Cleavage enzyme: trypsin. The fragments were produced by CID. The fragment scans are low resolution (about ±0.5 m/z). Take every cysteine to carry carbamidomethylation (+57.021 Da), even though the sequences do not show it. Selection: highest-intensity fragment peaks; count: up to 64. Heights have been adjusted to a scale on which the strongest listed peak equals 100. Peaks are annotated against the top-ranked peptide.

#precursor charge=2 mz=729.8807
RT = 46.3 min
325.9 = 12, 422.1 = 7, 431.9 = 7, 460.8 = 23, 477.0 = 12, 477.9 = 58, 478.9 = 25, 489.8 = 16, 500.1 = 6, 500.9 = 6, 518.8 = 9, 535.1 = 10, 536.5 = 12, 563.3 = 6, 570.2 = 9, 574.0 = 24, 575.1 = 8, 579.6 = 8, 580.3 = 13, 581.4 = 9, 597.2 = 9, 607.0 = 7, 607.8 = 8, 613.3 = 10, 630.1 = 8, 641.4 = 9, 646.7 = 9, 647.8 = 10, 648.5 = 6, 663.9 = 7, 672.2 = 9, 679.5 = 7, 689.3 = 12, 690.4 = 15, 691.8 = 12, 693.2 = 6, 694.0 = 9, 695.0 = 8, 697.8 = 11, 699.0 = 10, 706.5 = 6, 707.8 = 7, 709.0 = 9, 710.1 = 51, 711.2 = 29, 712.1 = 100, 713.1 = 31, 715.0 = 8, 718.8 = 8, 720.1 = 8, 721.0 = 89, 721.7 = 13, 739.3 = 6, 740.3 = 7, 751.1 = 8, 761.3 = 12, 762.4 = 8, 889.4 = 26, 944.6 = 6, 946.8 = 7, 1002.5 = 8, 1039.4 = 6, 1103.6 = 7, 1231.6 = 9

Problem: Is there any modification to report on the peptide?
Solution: The answer is no.

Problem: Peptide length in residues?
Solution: It has 13 residues.

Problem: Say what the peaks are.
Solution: 690.4 -> y6, 761.3 -> y7, 889.4 -> y8, 1002.5 -> y9, 1103.6 -> y10, 1231.6 -> y11, 570.2 -> b5, 721.0 -> parent-H2O^2

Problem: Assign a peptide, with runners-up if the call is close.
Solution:
- QVQTLQADLESAR, 0.99